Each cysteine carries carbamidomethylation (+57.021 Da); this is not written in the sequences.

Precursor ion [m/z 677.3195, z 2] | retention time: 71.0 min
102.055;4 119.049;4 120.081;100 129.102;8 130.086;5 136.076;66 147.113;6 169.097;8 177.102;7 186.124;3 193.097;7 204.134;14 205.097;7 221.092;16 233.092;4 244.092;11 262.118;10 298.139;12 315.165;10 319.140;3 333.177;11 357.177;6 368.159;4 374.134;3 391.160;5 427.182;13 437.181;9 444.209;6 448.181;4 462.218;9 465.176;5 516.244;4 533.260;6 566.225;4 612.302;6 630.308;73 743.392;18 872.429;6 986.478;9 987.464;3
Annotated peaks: 102.06 (Imm-E) | 120.08 (Imm-F) | 129.10 (y1-18) | 130.09 (y1-17) | 136.08 (Imm-Y) | 147.11 (y1) | 169.10 (internal PA) | 177.10 (internal GF-28) | 186.12 (y2-18) | 193.10 (a2) | 204.13 (y2) | 205.10 (internal GF) | 221.09 (b2) | 244.09 (internal NE) | 262.12 (internal FN) | 298.14 (internal PAE) | 315.17 (y3-18) | 319.14 (internal GFN) | 333.18 (y3) | 357.18 (internal NEL) | 368.16 (b3) | 391.16 (internal FNE) | 427.18 (internal PAEE) | 444.21 (y4-18) | 448.18 (internal GFNE) | 462.22 (y4) | 465.18 (b4-17) | 533.26 (y5) | 612.30 (y6-18) | 630.31 (y6) | 743.39 (y7) | 872.43 (y8) | 986.48 (y9)
Best hit: YGFNELPAEEGK
P(correct): 0.99
Modifications: none | Formula: C61H88N14O21 | Precursor mass error: -0.3 ppm | Explained intensity: 94% | Cleavages seen: 10 of 11 | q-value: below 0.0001 | Protein: Calcium-transporting ATPase (atp2a1, Q642Z0) | Residues: 36-47 | Organism: Danio rerio | Precursor neutral mass: 1352.624 Da

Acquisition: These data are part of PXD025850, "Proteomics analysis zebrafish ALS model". The sample analysed here came from Danio rerio. Conditions of this sample: material: whole larvae; time: 6 days post fertilization. The proteins underwent trypsin digestion. Data acquired on Q Exactive.